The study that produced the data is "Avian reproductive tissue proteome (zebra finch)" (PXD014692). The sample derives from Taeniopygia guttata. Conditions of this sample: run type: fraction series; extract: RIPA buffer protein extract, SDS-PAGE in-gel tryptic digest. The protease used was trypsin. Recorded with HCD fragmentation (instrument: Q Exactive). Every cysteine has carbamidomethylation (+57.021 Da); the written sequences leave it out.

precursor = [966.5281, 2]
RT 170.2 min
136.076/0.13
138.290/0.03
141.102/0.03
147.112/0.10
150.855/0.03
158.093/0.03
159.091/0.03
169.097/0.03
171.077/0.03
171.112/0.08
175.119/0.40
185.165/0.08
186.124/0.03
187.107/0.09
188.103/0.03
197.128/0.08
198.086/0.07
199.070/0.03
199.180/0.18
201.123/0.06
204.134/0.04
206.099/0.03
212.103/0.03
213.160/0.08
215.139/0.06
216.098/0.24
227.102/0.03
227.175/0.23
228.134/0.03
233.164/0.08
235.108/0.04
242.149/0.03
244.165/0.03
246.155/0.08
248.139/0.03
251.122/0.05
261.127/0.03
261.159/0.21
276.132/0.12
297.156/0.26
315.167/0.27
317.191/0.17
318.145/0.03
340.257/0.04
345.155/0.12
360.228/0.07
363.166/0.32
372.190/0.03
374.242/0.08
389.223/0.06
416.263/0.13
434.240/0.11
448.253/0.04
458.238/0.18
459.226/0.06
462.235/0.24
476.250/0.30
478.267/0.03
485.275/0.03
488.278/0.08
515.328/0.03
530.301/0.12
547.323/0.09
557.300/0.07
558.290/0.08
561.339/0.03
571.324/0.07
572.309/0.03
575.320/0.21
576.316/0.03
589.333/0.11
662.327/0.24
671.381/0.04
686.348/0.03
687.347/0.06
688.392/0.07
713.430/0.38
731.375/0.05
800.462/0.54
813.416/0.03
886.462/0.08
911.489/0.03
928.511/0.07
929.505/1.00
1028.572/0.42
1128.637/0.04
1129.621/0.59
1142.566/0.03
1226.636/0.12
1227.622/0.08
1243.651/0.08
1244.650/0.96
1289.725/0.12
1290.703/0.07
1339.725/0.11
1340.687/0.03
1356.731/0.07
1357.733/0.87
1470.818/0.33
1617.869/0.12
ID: VSQFLLDTVQ(deam)SPTVVAAR [99%]
Mods: deamidation on Q10; Molecular formula: C86H142N22O28; Monoisotopic mass: 1931.0364 Da; Precursor mass error: +2.7 ppm; From protein: Apovitellenin-1 (LOC100227541, H0ZT64); Residues: 57-74; Measured neutral mass: 1931.042 Da
Identified fragments:
- 158.093: y1-NH3
- 169.097: b2-H2O
- 171.112: internal VA
- 175.119: y1
- 187.107: b2
- 188.103: internal SQ-CO
- 198.086: internal SQ-H2O
- 199.180: internal LL-CO
- 201.123: internal TV
- 216.098: internal SQ
- 227.175: internal LL
- 233.164: internal FL-CO
- 242.149: internal VAA
- 246.155: y2
- 248.139: internal QF-CO
- 261.159: internal FL
- 276.132: internal QF
- 297.156: b3-H2O
- 315.167: b3
- 317.191: y3
- 345.155: internal SQF-H2O
- 363.166: internal SQF
- 374.242: internal FLL
- 416.263: y4
- 434.240: a4
- 462.235: b4
- 476.250: internal SQFL
- 515.328: y5
- 547.323: a5
- 558.290: b5-NH3
- 575.320: b5
- 671.381: b6-NH3
- 713.430: y7
- 800.462: y8
- 886.462: b8-H2O
- 911.489: y9-H2O
- 929.505: y9
- 1028.572: y10
- 1129.621: y11
- 1226.636: y12-H2O
- 1227.622: y12-NH3
- 1244.650: y12
- 1339.725: y13-H2O
- 1357.733: y13
- 1470.818: y14
- 1617.869: y15